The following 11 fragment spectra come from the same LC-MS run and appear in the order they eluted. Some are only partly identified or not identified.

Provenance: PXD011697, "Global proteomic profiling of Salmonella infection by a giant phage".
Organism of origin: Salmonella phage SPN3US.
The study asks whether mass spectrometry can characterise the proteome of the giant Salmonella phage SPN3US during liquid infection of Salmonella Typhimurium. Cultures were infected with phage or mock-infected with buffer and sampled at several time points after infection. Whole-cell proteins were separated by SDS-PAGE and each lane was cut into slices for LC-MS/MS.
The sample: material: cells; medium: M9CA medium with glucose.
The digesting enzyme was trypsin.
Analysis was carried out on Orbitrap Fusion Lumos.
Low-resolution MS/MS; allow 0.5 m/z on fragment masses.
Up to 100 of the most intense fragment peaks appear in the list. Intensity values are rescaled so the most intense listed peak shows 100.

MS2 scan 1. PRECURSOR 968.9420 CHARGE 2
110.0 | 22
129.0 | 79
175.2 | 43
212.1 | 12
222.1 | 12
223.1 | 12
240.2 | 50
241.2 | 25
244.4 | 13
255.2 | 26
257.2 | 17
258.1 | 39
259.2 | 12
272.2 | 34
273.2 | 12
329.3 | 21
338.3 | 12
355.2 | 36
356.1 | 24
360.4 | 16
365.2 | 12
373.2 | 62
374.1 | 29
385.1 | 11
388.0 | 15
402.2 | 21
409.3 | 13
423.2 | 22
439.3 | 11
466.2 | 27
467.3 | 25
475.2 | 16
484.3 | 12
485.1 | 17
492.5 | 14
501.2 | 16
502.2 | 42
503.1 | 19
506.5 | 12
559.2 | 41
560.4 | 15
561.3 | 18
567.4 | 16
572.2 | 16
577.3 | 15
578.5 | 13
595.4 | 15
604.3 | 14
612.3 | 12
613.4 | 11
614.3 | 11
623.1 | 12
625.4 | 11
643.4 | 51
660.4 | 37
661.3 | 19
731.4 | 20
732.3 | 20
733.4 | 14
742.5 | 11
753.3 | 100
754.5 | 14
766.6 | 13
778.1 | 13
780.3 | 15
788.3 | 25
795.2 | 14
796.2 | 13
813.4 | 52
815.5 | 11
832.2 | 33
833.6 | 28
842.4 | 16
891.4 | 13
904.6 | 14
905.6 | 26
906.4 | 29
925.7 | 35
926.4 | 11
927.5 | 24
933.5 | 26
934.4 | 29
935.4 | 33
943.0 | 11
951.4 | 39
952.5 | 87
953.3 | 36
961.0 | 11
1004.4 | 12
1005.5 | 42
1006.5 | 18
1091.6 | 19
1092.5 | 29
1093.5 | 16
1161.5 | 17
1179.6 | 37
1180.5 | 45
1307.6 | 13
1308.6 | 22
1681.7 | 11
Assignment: no peptide assigned
Precursor neutral mass: 1935.869 Da

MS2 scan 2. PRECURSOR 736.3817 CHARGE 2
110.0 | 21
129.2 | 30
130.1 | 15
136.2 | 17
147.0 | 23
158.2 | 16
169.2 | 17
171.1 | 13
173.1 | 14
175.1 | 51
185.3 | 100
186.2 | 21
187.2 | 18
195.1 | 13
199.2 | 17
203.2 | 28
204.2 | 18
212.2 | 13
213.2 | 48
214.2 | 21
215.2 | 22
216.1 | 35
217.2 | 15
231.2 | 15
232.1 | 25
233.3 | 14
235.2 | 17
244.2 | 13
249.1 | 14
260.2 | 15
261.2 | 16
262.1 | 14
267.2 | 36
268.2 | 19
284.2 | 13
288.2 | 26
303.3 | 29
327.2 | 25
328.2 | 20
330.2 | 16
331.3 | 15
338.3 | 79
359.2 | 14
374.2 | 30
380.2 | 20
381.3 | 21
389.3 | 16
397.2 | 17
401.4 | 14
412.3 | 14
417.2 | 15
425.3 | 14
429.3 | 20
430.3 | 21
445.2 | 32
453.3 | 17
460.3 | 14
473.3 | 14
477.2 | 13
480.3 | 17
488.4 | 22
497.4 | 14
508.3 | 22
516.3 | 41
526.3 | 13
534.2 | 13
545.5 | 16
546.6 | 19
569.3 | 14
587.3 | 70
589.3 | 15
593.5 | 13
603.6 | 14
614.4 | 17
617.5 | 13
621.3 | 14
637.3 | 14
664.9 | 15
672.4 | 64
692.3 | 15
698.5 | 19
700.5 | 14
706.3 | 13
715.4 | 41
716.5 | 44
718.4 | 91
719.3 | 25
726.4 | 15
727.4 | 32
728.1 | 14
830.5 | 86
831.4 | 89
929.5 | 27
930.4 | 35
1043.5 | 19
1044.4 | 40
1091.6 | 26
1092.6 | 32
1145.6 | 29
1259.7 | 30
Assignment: LVN(deam)TNVDQAAAAAGR
Estimated confidence: 55%
Next best: LVNTN(deam)VDQAAAAAGR - 35%; LVNTNVDQ(deam)AAAAAGR - 5%
Precursor neutral mass: 1470.749 Da
Annotated peaks (best match):
185.3 a2+
830.5 y9+
587.3 y7+
175.1 y1+
213.2 b2+
715.4 y8+
516.3 y6+
727.4 precursor-H2O++
445.2 y5+
374.2 y4+
1259.7 y13+
303.3 y3+
929.5 y10+
232.1 y2+
328.2 b3+
429.3 b4+
1043.5 y11+
614.4 a6+
158.2 y1-NH3+
412.3 b4-NH3+
195.1 b2-H2O+
526.3 b5-NH3+

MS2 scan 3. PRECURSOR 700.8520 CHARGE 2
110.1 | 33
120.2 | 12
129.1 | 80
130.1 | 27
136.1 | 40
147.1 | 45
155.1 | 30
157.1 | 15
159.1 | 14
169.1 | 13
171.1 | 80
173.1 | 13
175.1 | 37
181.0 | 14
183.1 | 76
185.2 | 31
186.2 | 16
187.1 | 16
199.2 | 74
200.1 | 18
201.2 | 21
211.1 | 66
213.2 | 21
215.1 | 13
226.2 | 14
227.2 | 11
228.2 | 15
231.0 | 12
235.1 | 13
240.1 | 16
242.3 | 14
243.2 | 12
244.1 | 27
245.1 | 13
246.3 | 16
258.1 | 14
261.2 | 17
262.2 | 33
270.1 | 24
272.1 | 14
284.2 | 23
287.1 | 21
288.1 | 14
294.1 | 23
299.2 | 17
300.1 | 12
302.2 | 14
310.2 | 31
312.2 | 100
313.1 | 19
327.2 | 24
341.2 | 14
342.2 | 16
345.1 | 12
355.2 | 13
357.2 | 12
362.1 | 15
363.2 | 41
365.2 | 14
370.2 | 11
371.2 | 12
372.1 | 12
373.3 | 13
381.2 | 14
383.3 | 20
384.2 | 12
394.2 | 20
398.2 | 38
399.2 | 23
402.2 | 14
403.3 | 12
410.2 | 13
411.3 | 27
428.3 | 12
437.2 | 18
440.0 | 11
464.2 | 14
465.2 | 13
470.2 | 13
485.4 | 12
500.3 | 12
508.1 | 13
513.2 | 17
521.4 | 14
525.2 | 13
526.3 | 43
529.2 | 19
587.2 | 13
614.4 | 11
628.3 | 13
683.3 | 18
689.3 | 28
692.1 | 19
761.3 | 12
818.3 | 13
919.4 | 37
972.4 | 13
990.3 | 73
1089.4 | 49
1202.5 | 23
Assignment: TPLVATEYYTN(deam)K
Estimated confidence: 98%
Next best: none
Monoisotopic mass: 1399.6871 Da
Mass error: +1.7 ppm
Explained intensity: 41%
Protein match: Putative major capsid protein (SPN3US_0075, G5DEG8)
Residues: 124-135
Precursor neutral mass: 1399.689 Da
Annotated peaks:
312.2 b3+
171.1 a2+
129.1 y1-H2O+
199.2 b2+
990.3 y8+
1089.4 y9+
147.1 y1+
526.3 y4+
363.2 y3+
136.1 imm. Y
919.4 y7+
262.2 y2+
689.3 y5+
244.1 y2-H2O+
411.3 b4+
294.1 b3-H2O+
284.2 a3+
1202.5 y10+
383.3 a4+
692.1 precursor-H2O++
181.0 b2-H2O+
464.2 b5-H2O+
818.3 y6+
972.4 y8-H2O+
345.1 y3-H2O+

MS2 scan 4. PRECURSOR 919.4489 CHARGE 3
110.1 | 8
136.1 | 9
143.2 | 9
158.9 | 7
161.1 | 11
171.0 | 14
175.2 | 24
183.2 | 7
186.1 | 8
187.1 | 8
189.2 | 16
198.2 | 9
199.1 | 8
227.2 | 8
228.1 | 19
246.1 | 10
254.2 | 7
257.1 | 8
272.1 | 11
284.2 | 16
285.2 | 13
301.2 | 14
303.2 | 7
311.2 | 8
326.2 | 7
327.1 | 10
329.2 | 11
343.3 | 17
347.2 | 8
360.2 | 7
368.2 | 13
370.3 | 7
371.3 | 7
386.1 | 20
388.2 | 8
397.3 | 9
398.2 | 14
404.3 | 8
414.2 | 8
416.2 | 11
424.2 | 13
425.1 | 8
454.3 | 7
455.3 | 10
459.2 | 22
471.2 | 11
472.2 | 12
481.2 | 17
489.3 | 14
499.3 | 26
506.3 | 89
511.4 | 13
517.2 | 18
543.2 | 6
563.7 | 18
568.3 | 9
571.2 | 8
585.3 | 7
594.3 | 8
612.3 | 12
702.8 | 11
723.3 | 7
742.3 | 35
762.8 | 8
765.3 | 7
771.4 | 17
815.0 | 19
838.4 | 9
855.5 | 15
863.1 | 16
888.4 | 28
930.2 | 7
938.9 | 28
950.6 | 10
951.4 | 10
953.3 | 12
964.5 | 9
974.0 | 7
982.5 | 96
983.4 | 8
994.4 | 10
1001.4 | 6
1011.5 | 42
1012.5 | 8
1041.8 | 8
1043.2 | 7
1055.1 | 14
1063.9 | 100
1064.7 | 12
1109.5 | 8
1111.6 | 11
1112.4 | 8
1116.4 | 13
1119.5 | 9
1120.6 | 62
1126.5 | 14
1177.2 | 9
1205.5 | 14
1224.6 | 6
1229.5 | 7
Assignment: TSGTGLLYSTFSHYDDIRPGEVGQR
Estimated confidence: 99%
Next best: none
Monoisotopic mass: 2755.3202 Da
Mass error: +1.7 ppm
Explained intensity: 57%
Precursor neutral mass: 2755.325 Da
Annotated peaks:
1063.9 y18++
982.5 y17++
506.3 y9++
1120.6 y19++
1011.5 y9+
742.3 y7+
888.4 y15++
938.9 y16++
499.3 b6-H2O+
175.2 y1+
459.2 y4+
386.1 b5-H2O+
228.1 b3-H2O+
815.0 y14++
517.2 b6+
563.7 y10++
771.4 y13++
189.2 b2+
1205.5 y21++
1126.5 y10+
171.0 b2-H2O+
612.3 b7-H2O+
161.1 a2+
702.8 y12++
246.1 b3+
136.1 imm. Y
1177.2 y20++
1012.5 y9+ isotope
110.1 imm. H
1109.5 y10-NH3+
347.2 b4+
404.3 b5+
303.2 y2+
360.2 y3+
1224.6 y11-NH3+

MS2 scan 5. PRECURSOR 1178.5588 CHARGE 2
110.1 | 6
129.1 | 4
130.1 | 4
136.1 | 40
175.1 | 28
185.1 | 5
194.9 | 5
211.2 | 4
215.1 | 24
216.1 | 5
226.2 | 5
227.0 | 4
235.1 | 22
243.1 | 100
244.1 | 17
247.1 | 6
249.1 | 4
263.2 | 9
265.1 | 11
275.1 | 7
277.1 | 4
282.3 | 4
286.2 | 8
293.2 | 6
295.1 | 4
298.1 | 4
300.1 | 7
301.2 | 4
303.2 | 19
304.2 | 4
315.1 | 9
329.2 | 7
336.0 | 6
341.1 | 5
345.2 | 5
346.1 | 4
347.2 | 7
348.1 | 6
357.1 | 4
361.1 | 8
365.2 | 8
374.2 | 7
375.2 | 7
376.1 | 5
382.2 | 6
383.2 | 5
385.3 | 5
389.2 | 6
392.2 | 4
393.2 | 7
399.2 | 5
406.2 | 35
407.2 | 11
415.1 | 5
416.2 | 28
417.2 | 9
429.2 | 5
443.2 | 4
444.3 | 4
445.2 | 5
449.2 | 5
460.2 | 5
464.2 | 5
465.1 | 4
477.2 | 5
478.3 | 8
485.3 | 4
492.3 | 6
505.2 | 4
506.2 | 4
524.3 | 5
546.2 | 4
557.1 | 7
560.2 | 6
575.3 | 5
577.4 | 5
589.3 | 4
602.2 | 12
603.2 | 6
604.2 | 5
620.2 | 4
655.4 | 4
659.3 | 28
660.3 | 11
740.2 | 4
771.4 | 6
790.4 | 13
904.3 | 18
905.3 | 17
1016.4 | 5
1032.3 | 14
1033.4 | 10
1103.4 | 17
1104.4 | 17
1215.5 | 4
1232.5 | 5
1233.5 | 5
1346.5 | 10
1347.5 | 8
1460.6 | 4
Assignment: IEYVGN(deam)GYINEAQNMGWLQR
Estimated confidence: 55%
Next best: IEYVGNGYINEAQN(deam)MGWLQR - 20%; IEYVGNGYINEAQ(deam)NMGWLQR - 10%; IEYVGNGYIN(deam)EAQNMGWLQR - 10%
Precursor neutral mass: 2355.103 Da
Annotated peaks (best match):
243.1 b2+
136.1 imm. Y
406.2 b3+
659.3 y5+ or b6-H2O+
175.1 y1+
416.2 y3+
215.1 a2+
303.2 y2+
904.3 y7+
1103.4 y9+
1032.3 y8+
790.4 y6+
602.2 y4+
407.2 b3+ isotope
1033.4 y8+ isotope
1346.5 y11+
417.2 y3+ isotope
1347.5 y11+ isotope
286.2 y2-NH3+
603.2 y4+ isotope
1232.5 y10+
399.2 y3-NH3+
477.2 a4+
1233.5 y10+ isotope
505.2 b4+
1215.5 y10-NH3+

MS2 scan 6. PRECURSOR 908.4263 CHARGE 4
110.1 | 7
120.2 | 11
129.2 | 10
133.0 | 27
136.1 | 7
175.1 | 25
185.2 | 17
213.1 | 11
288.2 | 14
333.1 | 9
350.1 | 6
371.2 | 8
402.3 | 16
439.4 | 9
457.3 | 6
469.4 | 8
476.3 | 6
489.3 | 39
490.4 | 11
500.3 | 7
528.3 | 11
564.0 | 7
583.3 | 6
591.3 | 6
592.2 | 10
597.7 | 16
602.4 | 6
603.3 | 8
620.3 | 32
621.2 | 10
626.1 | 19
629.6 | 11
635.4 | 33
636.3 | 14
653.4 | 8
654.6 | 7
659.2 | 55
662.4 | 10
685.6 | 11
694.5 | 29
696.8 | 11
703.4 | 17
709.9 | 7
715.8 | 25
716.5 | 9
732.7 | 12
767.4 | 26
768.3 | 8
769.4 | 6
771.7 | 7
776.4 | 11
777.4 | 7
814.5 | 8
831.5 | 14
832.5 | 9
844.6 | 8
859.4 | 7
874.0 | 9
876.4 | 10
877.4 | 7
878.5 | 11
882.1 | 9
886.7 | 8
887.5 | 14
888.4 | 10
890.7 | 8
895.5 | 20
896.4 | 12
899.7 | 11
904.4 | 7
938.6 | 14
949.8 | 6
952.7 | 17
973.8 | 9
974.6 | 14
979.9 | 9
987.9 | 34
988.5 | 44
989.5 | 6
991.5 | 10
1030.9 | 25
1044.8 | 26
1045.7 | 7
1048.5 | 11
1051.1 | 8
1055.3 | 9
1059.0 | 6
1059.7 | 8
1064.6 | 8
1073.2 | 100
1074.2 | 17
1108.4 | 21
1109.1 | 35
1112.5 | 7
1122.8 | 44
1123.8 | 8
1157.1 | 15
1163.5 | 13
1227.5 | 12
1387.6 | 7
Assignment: VRDEFETFFHRPQTLALGVC(cam)N(deam)GC(cam)QM(ox)MSNLR
Estimated confidence: 80%
Next best: VRDEFETFFHRPQTLALGVC(cam)N(deam)GC(cam)QMM(ox)SNLR - 10%
Precursor neutral mass: 3629.676 Da
Annotated peaks (best match):
1073.2 b18++
659.2 b16+++
1122.8 b19++
489.3 y4+
987.9 b16++
635.4 b15+++
620.3 y5+
694.5 y11++
1044.8 b17++ or y26+++
767.4 y6+
175.1 y1+
895.5 y7+
952.7 b15++ or y24+++
402.3 y3+
288.2 y2+
1227.5 y10+
896.4 y7+ isotope
490.4 y4+ isotope
120.2 imm. F
776.4 b6+
528.3 y8++
1048.5 b26+++
621.2 y5+ isotope
1055.3 y8+
439.4 b7++
768.3 y6+ isotope
371.2 b3+
603.3 y5-NH3+
1387.6 y11+
859.4 b7-H2O+
500.3 b4+
110.1 imm. H
777.4 b6+ isotope
1112.5 y9+
602.4 y5-H2O+

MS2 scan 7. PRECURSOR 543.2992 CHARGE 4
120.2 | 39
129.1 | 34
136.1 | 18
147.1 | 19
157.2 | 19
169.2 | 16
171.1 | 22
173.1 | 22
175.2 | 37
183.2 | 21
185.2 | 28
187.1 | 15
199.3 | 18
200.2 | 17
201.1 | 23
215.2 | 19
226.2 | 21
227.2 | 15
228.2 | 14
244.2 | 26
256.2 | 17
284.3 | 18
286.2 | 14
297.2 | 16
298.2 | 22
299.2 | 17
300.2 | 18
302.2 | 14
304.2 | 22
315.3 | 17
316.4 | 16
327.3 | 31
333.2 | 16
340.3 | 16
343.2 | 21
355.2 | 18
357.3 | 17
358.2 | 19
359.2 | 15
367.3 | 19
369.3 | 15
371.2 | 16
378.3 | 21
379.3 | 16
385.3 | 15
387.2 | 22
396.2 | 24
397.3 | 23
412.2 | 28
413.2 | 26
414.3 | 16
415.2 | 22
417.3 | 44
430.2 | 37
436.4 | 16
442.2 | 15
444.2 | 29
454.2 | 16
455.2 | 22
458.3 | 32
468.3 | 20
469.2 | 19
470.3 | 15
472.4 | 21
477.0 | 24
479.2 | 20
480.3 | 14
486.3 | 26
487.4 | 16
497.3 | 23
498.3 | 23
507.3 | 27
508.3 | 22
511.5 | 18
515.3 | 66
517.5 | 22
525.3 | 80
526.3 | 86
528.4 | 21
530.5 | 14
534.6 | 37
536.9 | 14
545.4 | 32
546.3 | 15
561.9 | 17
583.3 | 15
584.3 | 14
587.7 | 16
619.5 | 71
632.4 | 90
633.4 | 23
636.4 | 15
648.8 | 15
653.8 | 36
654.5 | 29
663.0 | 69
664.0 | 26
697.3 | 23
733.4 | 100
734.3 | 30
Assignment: KPELDAK(cam)LVADSITSQLER
Estimated confidence: 75%
Next best: none
Precursor neutral mass: 2169.168 Da
Annotated peaks:
733.4 y6+
632.4 y5+
526.3 b9++
619.5 b11++
663.0 b12++
417.3 y3+
175.2 y1+
545.4 y4+
327.3 a3+
734.3 y6+ isotope
633.4 y5+ isotope
304.2 y2+
226.2 b2+
468.3 b4+
157.2 y1-H2O+
355.2 b3+
561.9 b10++
636.4 b6-H2O+
583.3 b5+
546.3 y4+ isotope
286.2 y2-H2O+

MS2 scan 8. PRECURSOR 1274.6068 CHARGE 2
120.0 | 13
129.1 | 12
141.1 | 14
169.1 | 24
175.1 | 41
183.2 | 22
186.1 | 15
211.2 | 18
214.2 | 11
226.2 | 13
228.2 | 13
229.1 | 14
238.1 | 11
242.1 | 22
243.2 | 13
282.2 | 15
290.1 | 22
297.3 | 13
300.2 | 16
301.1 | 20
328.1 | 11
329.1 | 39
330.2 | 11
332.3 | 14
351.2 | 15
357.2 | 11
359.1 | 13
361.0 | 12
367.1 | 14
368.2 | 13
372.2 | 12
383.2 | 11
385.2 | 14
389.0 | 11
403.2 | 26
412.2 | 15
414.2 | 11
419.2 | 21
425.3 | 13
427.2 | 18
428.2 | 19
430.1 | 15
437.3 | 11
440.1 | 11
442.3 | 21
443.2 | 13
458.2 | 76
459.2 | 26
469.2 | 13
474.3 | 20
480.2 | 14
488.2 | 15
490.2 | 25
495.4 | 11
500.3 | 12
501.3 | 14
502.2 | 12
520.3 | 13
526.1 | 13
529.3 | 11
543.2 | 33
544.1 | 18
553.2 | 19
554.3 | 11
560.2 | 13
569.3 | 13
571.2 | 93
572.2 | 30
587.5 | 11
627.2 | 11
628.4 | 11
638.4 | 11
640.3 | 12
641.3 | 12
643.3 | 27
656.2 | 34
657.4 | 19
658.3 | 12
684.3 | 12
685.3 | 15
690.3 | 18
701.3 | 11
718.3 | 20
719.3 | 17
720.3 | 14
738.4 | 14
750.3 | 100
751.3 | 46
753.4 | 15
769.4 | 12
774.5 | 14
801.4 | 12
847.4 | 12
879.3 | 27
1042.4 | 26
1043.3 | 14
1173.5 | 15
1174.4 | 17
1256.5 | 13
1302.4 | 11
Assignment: IPAC(cam)ELFETNAQMYEPYAMIR isolated at M+1
Estimated confidence: 80%
Next best: IPAC(cam)ELFETNAQ(deam)MYEPYAMIR - 5%
Protein match: Uncharacterized protein (SPN3US_0184, G5DES7)
Residues: 132-152
Precursor neutral mass: 2547.199 Da (M+1 peak)
Annotated peaks (best match):
750.3 y6+
571.2 b5+
751.3 y6+ isotope
175.1 y1+
656.2 a6+
543.2 a5+
572.2 b5+ isotope
879.3 y7+
1042.4 y8+
490.2 y4+
183.2 a2+
419.2 y3+
442.3 b4+
553.2 b5-H2O+
211.2 b2+
1173.5 y9+
282.2 b3+
1043.3 y8+ isotope
120.0 imm. F
684.3 b6+
414.2 a4+

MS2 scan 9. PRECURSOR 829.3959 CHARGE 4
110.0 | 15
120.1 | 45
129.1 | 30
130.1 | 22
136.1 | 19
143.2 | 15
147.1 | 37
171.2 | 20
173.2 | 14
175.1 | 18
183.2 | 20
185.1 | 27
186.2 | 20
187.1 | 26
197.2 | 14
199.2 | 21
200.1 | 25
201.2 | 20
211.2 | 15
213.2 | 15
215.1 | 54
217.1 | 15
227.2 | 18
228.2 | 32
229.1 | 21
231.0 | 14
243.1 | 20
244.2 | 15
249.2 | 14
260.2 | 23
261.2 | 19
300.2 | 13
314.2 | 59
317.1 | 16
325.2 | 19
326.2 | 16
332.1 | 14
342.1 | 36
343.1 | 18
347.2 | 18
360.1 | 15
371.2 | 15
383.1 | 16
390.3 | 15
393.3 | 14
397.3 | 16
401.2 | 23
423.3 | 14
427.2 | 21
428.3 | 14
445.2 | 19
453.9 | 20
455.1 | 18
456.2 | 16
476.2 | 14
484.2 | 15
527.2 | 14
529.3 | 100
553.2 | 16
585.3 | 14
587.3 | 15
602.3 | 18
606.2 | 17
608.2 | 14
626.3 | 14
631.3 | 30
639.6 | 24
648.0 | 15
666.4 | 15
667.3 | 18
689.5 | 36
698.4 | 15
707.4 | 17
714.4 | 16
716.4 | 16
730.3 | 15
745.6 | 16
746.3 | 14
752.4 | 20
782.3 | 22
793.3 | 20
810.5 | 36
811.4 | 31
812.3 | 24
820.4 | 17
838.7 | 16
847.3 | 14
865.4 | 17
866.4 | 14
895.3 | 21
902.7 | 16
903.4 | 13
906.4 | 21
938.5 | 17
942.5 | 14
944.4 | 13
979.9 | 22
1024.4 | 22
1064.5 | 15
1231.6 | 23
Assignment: DKHMTADAAAHEVIEGQATALEELDDEYLK isolated at M+1
Estimated confidence: 99%
Next best: none
Monoisotopic mass: 3312.5456 Da
Explained intensity: 16%
Precursor neutral mass: 3313.554 Da (M+1 peak)
Annotated peaks:
147.1 y1+
810.5 b15++
689.5 b13++
129.1 y1-H2O+
260.2 y2+
782.3 y6+
1024.4 y8+ or b20++
895.3 y7+
243.1 y2-NH3+
136.1 imm. Y
667.3 y5+
938.5 b18++
110.0 imm. H
423.3 y3+

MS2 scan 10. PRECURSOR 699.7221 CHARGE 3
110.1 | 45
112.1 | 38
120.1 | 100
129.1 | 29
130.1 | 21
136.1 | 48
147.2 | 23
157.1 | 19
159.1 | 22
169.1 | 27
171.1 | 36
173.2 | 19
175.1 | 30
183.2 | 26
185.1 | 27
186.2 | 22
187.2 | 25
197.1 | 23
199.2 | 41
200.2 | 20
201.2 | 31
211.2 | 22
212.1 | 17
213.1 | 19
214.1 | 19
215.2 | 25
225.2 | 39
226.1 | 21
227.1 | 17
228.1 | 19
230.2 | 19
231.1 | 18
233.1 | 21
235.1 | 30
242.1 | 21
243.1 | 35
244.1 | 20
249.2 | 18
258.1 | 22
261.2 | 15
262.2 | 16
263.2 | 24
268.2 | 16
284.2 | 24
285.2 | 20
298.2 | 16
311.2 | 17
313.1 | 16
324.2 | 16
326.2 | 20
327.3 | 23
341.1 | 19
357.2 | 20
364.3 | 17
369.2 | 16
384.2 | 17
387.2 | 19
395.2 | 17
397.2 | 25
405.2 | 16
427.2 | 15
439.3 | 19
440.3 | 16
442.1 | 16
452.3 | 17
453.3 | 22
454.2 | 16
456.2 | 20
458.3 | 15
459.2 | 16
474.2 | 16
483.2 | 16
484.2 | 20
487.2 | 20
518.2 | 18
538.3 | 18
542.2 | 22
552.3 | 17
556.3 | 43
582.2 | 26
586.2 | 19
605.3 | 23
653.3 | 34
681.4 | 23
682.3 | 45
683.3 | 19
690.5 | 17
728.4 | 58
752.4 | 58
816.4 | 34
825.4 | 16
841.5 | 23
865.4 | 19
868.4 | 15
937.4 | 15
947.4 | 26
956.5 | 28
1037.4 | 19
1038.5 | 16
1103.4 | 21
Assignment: VK(cam)VGDPVIEFDLPLLEEK
Estimated confidence: 70%
Next best: none
Precursor neutral mass: 2096.144 Da
Annotated peaks:
120.1 imm. F
728.4 y6+
752.4 b7+
556.3 b5+
653.3 b6+
129.1 y1-H2O+
956.5 y8+
327.3 b6++
147.2 y1+
841.5 y7+
258.1 y2-H2O+
865.4 b8+
387.2 y3-H2O+
518.2 y4+
538.3 b5-H2O+
552.3 y9++
384.2 b3+
405.2 y3+

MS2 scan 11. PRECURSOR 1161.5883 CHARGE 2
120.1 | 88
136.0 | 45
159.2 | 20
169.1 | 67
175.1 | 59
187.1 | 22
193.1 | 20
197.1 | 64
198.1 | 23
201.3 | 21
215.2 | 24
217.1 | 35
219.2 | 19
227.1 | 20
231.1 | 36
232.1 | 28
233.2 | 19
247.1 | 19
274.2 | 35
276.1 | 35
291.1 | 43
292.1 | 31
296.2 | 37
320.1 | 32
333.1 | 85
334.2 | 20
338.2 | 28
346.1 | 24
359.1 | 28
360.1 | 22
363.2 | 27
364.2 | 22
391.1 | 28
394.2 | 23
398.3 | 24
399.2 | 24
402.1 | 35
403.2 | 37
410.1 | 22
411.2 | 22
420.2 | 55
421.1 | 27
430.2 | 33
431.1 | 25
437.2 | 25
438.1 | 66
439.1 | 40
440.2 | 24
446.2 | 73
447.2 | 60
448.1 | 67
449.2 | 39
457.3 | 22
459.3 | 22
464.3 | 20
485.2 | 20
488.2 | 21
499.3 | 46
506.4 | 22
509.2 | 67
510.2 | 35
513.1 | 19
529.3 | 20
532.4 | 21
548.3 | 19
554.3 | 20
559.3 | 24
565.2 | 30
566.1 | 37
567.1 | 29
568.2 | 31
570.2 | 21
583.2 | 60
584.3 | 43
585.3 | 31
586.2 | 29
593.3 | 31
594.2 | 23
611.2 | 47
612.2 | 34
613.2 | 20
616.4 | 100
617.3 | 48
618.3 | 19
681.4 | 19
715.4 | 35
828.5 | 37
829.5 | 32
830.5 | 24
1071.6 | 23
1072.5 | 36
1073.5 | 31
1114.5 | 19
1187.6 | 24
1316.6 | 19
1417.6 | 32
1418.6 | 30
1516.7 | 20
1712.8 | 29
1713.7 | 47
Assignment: N(deam)GFAGYPVVTEDNELVGIITGR
Estimated confidence: 90%
Next best: NGFAGYPVVTEDN(deam)ELVGIITGR - 5%
Monoisotopic mass: 2321.1539 Da
Mass error: +3.5 ppm
Explained intensity: 29%
Precursor neutral mass: 2321.162 Da
Annotated peaks (best match):
616.4 y6+
120.1 imm. F
333.1 y3+
446.2 y4+
448.1 b5+
583.2 a6+
175.1 y1+
420.2 a5+
617.3 y6+ isotope
611.2 b6+
136.0 imm. Y
828.5 y8+
715.4 y7+
320.1 b3+
232.1 y2+
391.1 b4+
363.2 a4+
559.3 y5+
1071.6 y10+